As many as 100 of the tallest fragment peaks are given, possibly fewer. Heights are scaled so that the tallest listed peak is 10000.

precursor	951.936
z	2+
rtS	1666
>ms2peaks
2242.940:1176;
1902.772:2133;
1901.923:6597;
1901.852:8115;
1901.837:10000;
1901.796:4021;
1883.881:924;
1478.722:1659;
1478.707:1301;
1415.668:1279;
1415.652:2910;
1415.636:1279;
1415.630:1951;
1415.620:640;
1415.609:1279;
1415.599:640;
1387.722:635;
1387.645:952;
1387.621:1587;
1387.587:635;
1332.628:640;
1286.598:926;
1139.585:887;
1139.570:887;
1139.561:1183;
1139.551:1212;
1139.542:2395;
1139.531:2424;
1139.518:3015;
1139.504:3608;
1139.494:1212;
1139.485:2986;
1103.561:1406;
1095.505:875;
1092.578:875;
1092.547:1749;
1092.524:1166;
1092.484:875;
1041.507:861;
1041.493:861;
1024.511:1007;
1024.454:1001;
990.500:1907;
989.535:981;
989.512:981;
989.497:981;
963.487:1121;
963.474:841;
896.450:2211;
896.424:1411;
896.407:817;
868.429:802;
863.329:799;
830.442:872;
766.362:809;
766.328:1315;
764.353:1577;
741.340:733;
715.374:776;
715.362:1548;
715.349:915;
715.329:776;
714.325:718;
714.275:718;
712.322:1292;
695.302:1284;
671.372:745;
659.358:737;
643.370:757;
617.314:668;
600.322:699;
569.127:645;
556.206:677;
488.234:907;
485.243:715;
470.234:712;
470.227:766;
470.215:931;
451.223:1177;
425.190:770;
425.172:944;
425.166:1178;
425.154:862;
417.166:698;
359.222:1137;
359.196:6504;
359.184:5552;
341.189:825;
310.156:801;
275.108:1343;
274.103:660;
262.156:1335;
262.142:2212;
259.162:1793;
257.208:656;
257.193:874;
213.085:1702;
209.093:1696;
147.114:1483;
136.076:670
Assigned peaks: y1 = 147.114, y2 = 262.142, y3 = 359.196, y4 = 488.234, y6 = 764.353, y12 = 1478.707, y15++ = 896.407, b2 = 209.093, b4 = 425.166, b5 = 556.206, b6 = 712.322, b8 = 896.424, b9 = 1024.511, b10 = 1139.518, b11 = 1286.598, b12 = 1415.630, y3-H2O = 341.189, y4-H2O = 470.227, b6-NH3 = 695.302, b7-NH3 = 766.328, a8 = 868.429, a12 = 1387.645, int(MRA) = 359.184
Rank 1: (pyro)-QPTDMRALQDFEEPDK, confident, 99%
Formula: C81H123N21O30S; Bond coverage: 13 of 15; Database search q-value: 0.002; Neutral mass: 1901.857 Da; Stretches of unproven order: T3-D4, A7-L8

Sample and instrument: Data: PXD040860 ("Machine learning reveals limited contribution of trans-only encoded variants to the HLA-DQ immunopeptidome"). The sample originates from Homo sapiens. Experimental condition: run type: fraction series; strain: IHW09063; material: HLA-homozygous B lymphoblastoid cells; medium: RPMI with 15% fetal bovine serum and sodium pyruvate; extract: HLA-DQ-bound peptides (SPVL3 antibody affinity eluate); fraction: RP-HPLC fraction 22. Undigested sample; no protease applied. The mass spectrometer used for acquisition was TripleTOF 5600.